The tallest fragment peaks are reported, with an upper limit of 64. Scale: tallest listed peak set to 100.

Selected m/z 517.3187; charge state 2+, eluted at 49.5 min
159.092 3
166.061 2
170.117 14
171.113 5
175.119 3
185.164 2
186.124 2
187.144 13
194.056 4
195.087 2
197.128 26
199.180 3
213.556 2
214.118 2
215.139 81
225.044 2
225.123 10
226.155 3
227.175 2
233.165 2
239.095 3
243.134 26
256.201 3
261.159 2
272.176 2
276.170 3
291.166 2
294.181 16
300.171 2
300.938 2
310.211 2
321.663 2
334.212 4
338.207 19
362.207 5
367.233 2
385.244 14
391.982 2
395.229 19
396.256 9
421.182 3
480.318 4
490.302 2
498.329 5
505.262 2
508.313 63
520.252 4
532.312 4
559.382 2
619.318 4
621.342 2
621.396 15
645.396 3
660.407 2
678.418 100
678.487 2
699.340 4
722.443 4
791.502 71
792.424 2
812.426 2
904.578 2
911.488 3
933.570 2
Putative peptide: EILGIK[hydroxyisobutyryl]FK
Certainty: highly likely
Modified residues: hydroxyisobutyrylation on K6
Chemical formula: C50H84N10O13
Calculated mass: 1032.6219 Da
Mass error: +0.9 ppm
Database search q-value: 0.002
Precursor neutral mass: 1032.623 Da
Ions assigned: {"678.418": "y5", "215.139": "a2", "791.502": "y6", "508.313": "y3", "243.134": "b2", "395.229": "b4-H2O", "338.207": "b3-H2O", "294.181": "y2", "621.396": "y4", "385.244": "int GIK[hydroxyisobutyryl]", "225.123": "b2-H2O", "396.256": "y6^2", "171.113": "int LG", "498.329": "int LGIK[hydroxyisobutyryl]", "362.207": "int K[hydroxyisobutyryl]F", "334.212": "int K[hydroxyisobutyryl]F-CO", "532.312": "int GIK[hydroxyisobutyryl]F", "722.443": "b6-H2O", "276.170": "y2-H2O", "199.180": "int IL-CO", "904.578": "y7", "490.302": "y3-H2O", "227.175": "int IL"}

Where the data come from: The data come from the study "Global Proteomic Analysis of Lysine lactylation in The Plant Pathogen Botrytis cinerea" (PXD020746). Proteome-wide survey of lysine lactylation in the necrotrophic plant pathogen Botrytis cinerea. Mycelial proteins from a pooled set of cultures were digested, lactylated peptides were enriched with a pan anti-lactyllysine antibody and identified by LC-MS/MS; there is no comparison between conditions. The sample: organism: Botrytis cinerea; strain: B05.10; material: mycelium; genotype: wild type; medium: YEPD; extract: anti-lactyllysine enriched tryptic peptides. Protein digestion was performed with trypsin. Measured on Q Exactive HF (HCD).